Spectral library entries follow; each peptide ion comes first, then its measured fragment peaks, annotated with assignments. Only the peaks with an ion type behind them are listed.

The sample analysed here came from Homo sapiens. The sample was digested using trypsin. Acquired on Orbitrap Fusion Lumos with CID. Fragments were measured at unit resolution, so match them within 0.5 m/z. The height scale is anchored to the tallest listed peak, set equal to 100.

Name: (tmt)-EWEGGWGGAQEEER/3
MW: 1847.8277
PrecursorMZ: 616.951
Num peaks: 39
304.1 17 y_2
345.7 14 y_5++
381.2 12 y_6++
409.7 15 y_7++
415.2 19 y_3-H2O
433.3 28 y_3
438.3 81 y_8++
507.3 10 b_7-H2O++
516.3 59 b_7++
531.3 51 y_9++
535.8 7 b_8-H2O++
544.8 79 b_8++
559.8 15 y_10++
562.2 54 y_4
563.3 8 y_4 isotope
580.3 79 b_9++
588.3 14 y_11++
611.0 9 p-H2O+++
672.3 9 y_5-H2O
674.3 17 b_3
690.3 65 y_5
708.9 39 b_11++
731.4 15 b_4
761.3 20 y_6
770.4 9 b_5-H2O
773.5 14 b_12++
788.4 71 b_5
789.4 8 b_5 isotope
818.4 72 y_7
819.3 11 y_7 isotope
838.0 14 b_13++
857.4 8 y_8-H2O
875.4 100 y_8
876.4 15 y_8 isotope
974.5 62 b_6
975.5 9 b_6 isotope
1031.4 22 b_7
1088.5 10 b_8
1159.5 12 b_9
Confidence: 99%

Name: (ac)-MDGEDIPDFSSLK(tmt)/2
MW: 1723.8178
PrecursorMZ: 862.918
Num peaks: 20
376.3 5 y_1
475.1 4 b_4
489.3 2 y_2
572.2 2 b_5-H2O
576.4 4 y_3
590.2 22 b_5
663.4 6 y_4
675.2 6 a_6
703.2 39 b_6
704.2 2 b_6 isotope
776.4 2 y_12++
1004.6 3 y_7-H2O
1022.6 100 y_7
1023.8 2 y_7 isotope
1062.3 3 b_9
1135.6 2 y_8
1149.4 3 b_10
1250.6 2 y_9
1331.5 4 b_12-H2O
1349.5 2 b_12
Confidence: 99%